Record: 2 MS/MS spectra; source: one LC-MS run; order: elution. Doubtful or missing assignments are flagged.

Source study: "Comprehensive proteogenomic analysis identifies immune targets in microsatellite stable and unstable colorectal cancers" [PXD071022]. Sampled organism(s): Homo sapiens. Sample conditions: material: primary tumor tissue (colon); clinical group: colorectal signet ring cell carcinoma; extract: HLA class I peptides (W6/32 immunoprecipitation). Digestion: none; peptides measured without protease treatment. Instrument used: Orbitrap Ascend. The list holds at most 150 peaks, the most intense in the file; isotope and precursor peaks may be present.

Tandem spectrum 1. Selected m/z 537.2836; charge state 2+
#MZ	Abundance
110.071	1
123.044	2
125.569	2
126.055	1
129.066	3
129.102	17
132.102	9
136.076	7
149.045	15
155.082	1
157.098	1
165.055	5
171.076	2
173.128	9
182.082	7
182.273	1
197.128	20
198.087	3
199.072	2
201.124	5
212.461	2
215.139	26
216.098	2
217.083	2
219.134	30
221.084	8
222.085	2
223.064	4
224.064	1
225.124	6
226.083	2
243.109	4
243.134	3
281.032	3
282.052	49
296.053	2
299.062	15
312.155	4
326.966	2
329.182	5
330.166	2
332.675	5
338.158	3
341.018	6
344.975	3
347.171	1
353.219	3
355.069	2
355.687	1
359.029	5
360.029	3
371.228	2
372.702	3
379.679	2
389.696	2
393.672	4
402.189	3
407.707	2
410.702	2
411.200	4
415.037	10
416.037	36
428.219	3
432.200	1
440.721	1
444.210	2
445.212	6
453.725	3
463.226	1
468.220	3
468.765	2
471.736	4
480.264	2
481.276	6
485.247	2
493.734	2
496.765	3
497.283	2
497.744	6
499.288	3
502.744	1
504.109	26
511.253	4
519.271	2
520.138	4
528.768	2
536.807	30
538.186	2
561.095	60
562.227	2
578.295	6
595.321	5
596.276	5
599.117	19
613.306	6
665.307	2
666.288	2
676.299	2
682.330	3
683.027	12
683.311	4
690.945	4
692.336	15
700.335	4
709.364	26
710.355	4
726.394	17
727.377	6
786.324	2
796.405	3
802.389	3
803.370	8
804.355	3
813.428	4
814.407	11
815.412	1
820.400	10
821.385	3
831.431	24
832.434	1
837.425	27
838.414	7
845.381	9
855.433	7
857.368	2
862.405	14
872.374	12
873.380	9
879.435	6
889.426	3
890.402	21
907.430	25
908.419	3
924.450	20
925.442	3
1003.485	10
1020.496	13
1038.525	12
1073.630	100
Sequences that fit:
1) ELKQNNQSL - fairly confident, 95%
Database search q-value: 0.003 | Order not shown by the fragments: E1-L2
Annotation: 219.134 -> y2; 837.425 -> b7-18; 215.139 -> a2; 709.364 -> b6-18; 831.431 -> y7; 924.450 -> b8-18; 814.407 -> y7-17; 132.102 -> y1; 855.433 -> b7; 481.276 -> b4-18; 727.377 -> b6; 225.124 -> b2-18; 201.124 -> y2-18; 595.321 -> b5-18; 329.182 -> y3-18; 813.428 -> y7-18; 471.736 -> b8^2; 243.134 -> b2; 353.219 -> b3-18; 499.288 -> b4; 428.219 -> b7^2; 925.442 -> b8-17; 330.166 -> y3-17; 485.247 -> int(KQNN); 528.768 -> prec-17^2; 444.210 -> y4-17; 371.228 -> b3; 407.707 -> y7-17^2; 463.226 -> b8-17^2; 832.434 -> y7 13C; 815.412 -> y7-17 13C

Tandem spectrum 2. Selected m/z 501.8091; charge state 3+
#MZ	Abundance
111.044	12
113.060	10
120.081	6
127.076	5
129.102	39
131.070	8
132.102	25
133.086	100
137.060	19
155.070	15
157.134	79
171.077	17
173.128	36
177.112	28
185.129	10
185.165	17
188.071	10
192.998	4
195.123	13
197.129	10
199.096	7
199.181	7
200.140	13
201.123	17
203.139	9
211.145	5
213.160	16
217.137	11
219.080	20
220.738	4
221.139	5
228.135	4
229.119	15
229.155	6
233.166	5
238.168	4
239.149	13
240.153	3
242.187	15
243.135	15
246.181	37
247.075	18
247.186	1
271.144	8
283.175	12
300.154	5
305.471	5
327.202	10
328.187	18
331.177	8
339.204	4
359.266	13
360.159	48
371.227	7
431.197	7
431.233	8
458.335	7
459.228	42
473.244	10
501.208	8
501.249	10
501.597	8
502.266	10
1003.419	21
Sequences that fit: unassigned